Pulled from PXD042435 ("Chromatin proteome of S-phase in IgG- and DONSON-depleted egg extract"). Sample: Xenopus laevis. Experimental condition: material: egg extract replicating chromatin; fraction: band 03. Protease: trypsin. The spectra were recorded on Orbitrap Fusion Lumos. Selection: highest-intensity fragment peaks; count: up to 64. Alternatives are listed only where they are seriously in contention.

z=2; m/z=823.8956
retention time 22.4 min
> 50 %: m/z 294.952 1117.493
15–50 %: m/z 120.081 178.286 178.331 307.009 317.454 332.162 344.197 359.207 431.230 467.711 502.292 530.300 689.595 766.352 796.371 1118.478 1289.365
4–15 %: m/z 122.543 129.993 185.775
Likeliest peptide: SPFVVPVTEGC[Carbamidomethyl]DPSR (prob. 90%)
Calculated mass: 1645.7770 Da; Mass error: -0.2 ppm; Share of listed intensity explained: 44%; Cleavages seen: 4 of 14; Neutral mass: 1645.777 Da; Residues whose order the peaks leave open: S1-F3, P6-D12, P13-R15
Fragment assignments:
  120.081 Imm-F
  332.162 b3
  344.197 internal PFV
  359.207 y3
  431.230 b4
  530.300 b5
  1117.493 y10